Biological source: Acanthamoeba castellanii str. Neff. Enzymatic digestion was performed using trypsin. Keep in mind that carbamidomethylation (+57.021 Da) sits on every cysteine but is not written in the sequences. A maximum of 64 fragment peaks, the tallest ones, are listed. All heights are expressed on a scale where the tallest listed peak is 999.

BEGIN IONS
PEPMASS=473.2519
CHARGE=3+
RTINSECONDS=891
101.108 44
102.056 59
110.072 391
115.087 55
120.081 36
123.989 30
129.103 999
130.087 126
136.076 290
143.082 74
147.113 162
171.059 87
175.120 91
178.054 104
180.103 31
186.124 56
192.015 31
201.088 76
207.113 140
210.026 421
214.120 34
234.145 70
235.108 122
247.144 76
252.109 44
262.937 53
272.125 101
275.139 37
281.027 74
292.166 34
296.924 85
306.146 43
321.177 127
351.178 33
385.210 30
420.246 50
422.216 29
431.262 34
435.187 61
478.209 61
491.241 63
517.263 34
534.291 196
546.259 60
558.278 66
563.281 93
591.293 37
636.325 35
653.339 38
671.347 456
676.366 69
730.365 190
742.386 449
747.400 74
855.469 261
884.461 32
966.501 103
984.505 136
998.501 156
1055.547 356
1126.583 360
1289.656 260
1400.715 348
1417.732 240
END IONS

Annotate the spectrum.
y1-H2O at 129.103, y6 at 671.347, y7 at 742.386, H immonium at 110.072, y11 at 1126.583, y10 at 1055.547, Y immonium at 136.076, y8 at 855.469, y12 at 1289.656, y5 at 534.291, y1 at 147.113, b9 at 998.501, int(YA-CO) at 207.113, y9 at 984.505, y3 at 321.177, y1-NH3 at 130.087, int(YA) at 235.108, y9-H2O at 966.501, int(AAE) at 272.125, b5 at 563.281, int(AE) at 201.088, int(AA) at 143.082, b7 at 747.400, y2 at 234.145, b6 at 676.366, b9-NH3++ at 491.241, int(YAAE) at 435.187, b5-NH3 at 546.259, E immonium at 102.056, int(NV-CO) at 186.124, int(AA-CO) at 115.087, y4 at 420.246, a1 at 101.108, int(HN) at 252.109, int(YAA) at 306.146, y6-H2O at 653.339, b2-NH3 at 275.139, b12++ at 636.325, b2 at 292.166, int(NV) at 214.120, y5-NH3 at 517.263, int(HNV) at 351.178, b8 at 884.461, int(AAEI) at 385.210, int(AHNV) at 422.216

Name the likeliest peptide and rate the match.
#1 KYAAEIAHNVSSK: 99%